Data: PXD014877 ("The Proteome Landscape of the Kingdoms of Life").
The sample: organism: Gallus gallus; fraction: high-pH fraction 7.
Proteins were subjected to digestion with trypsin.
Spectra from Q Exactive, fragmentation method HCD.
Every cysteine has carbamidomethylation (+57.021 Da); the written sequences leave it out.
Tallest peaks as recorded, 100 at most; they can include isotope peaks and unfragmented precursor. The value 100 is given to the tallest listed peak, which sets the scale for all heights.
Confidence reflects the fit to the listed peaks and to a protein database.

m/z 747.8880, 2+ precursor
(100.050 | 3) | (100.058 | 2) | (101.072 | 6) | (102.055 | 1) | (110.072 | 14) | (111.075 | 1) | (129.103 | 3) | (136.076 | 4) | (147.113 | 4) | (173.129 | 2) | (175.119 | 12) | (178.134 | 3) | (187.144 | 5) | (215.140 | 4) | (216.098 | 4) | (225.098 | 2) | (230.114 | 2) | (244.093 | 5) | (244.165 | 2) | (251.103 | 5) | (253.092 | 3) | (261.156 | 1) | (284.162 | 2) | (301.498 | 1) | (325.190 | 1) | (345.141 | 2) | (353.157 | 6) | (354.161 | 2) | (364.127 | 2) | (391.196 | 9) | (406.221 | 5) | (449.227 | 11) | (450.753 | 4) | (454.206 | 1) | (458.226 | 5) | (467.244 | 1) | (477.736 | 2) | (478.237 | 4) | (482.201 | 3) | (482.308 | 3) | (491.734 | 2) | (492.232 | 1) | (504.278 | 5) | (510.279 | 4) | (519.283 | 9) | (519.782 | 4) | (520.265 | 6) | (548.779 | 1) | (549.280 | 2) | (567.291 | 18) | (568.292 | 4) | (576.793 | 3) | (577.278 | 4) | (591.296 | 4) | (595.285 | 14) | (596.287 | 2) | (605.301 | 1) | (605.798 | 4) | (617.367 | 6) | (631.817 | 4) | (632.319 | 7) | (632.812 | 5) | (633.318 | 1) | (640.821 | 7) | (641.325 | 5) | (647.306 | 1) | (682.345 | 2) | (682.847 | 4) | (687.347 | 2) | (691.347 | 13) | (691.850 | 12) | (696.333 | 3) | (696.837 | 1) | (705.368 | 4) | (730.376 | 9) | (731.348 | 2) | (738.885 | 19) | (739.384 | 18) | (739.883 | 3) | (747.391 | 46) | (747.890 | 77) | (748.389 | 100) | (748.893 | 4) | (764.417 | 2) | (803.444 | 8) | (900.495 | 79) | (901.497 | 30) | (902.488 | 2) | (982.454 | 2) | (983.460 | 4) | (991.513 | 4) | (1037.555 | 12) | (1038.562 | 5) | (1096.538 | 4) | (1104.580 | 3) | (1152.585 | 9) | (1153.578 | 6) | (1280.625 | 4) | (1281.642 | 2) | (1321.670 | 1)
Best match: LTQDHPWLLSER
ID confidence: high
PTMs: none | Formula: C67H103N19O20 | Theoretical neutral mass: 1493.7627 Da | Precursor error: -0.8 ppm | Explained intensity: 76% | Residues whose order the peaks leave open: S10-E11
Peak assignments:
175.119: y1
391.196: y3
504.278: y4
617.367: y5
803.444: y6
900.495: y7
450.753: y7^2+
1037.555: y8
519.283: y8^2+
1152.585: y9
576.793: y9^2+
640.821: y10^2+
691.347: y11^2+
215.140: b2
458.226: b4
595.285: b5
991.513: b8
1104.580: b9
510.279: y8-18^2+
631.817: y10-18^2+
632.319: y10-17^2+
682.345: y11-18^2+
325.190: b3-18
577.278: b5-18
187.144: a2
567.291: a5
738.885: p-18^2+
747.890: p^2+
216.098: internal QD-28
225.098: internal DH-28
230.114: internal TQ
244.093: internal QD
253.092: internal DH
345.141: internal TQD
482.201: internal TQDH
101.072: immonium Q
102.055: immonium E
110.072: immonium H
111.075: immonium H isotope
519.782: y8^2+ isotope
568.292: a5 isotope
596.287: b5 isotope
641.325: y10^2+ isotope
691.850: y11^2+ isotope
739.384: p-18^2+ isotope
739.883: p-18^2+ 2nd isotope
748.389: p^2+ isotope
748.893: p^2+ 2nd isotope
901.497: y7 isotope
1038.562: y8 isotope
1153.578: y9 isotope